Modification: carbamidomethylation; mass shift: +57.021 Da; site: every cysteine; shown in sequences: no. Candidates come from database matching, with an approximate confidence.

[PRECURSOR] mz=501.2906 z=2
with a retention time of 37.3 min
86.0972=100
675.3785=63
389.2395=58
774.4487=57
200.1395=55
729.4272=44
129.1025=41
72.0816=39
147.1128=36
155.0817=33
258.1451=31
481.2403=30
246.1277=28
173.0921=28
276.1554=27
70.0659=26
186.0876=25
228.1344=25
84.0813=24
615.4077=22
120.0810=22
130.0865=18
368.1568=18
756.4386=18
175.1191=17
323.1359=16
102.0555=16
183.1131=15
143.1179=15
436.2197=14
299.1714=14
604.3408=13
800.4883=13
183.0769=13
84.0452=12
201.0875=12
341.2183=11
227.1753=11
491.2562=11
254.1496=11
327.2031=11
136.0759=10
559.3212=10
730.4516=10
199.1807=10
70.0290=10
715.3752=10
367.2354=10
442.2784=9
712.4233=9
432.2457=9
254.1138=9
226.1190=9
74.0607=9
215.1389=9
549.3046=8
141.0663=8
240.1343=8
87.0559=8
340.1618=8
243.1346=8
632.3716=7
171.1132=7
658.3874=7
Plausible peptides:
1. EAANIILEK via the M+1 peak, probability 90%
Modified residues: none; Molecular formula: C44H77N11O15; Share of listed intensity explained: 43%; Bond coverage: 5 of 8; Observed mass: 1000.567 Da (M+1 peak)
Marked peaks: immonium L/I (86.0972) | y3 (389.2395) | y1-H2O (129.1025) | y1 (147.1128) | y2-H2O (258.1451) | b5-H2O (481.2403) | a2 (173.0921) | y2 (276.1554) | immonium K-NH3 (84.0813) | y5 (615.4077) | y1-NH3 (130.0865) | b4-H2O (368.1568) | a1 (102.0555) | internal-ANI (299.1714) | y7 (800.4883) | b2-H2O (183.0769) | immonium E-H2O (84.0452) | b2 (201.0875) | internal-NII (341.2183) | y6-NH3 (712.4233) | b3-H2O (254.1138) | immonium N (87.0559)
Likely co-fragmented peptide: NLVALTNTR, 2+, precursor 501.29. Ions: y1 (175.1191) | b2 (228.1344) | b3 (327.2031) | y4 (491.2562) | y5 (604.3408) | y6 (675.3785) | y7 (774.4487)

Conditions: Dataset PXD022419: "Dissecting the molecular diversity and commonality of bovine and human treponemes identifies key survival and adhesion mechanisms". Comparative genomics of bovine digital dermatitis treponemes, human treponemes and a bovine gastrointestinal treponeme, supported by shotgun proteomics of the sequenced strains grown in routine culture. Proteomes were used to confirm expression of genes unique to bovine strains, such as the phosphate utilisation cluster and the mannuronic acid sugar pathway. Enzyme: trypsin. For these measurements the instrument was Q Exactive.